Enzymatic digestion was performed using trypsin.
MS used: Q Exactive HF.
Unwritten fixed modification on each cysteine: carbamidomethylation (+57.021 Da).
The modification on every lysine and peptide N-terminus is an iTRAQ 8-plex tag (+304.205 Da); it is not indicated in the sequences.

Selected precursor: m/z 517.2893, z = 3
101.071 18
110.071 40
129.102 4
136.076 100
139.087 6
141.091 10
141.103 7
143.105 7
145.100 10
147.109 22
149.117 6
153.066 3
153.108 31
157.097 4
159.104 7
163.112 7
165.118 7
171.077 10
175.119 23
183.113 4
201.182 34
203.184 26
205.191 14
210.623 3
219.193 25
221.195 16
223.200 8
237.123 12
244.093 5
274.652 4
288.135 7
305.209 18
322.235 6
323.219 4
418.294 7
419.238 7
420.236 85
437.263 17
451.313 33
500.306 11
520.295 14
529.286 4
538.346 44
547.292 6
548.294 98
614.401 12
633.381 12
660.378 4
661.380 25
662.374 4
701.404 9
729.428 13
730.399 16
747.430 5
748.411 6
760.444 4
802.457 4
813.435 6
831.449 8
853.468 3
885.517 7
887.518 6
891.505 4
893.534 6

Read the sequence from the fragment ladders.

The precursor sits at m/z 517.2893 with charge 3+, so the neutral mass is 1548.846 Da.

y ions: C-terminus first, starting mass water plus a proton (19.018):
y1 451.313: +432.295 = K(+304.21)
y2 538.346: +87.033 = S
y3 701.404: +163.058 = Y
y4 802.457: +101.053 = T
From the last y ion to the intact peptide (MH+): 747.40 = residues left unassigned

Reading from the N-terminal end, the b series starts at a proton (1.007):
b1 420.236: +419.229 = D with the terminal +304.21
b2 548.294: +128.058 = Q
b3 661.380: +113.086 = L/I
b4 748.411: +87.031 = S

Matched peptide: DQLSTYSK. Calculated mass: 1548.861 Da. Telling L from I takes more than these masses.

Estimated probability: 99%
Annotated peaks: 101.071 = imm Q, 136.076 = imm Y, 305.209 = whole tag, 420.236 = b1, 451.313 = y1, 520.295 = a2, 538.346 = y2, 548.294 = b2, 633.381 = a3, 661.380 = b3, 701.404 = y3, 730.399 = b4-H2O, 748.411 = b4, 802.457 = y4, 831.449 = b5-H2O